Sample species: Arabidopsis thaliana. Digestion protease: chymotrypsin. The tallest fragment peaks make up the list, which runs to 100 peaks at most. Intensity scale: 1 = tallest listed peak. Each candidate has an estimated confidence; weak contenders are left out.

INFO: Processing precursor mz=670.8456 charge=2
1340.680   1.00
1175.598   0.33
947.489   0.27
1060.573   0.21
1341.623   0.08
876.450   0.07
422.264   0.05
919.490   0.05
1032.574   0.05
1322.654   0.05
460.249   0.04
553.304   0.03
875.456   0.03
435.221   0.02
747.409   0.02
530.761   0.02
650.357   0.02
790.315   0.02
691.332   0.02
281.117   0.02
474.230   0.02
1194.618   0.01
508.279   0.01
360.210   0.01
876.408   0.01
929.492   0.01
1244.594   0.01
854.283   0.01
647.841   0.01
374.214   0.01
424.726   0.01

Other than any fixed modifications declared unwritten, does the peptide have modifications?
No, there is none to report.

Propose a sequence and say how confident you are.
- HKRMPPEAIDF (prob. 99%)

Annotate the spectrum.
281.117 -> y2, 374.214 -> b6(2+), 422.264 -> b3, 508.279 -> int. PPEAI, 553.304 -> b4, 650.357 -> b5, 691.332 -> y6, 747.409 -> b6, 876.450 -> b7, 919.490 -> a8, 929.492 -> b8-H2O, 947.489 -> b8, 1032.574 -> a9, 1060.573 -> b9, 1175.598 -> b10, 1340.680 -> prec

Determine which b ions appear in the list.
b3, b4, b5, b6, b7, b8, b9 and b10.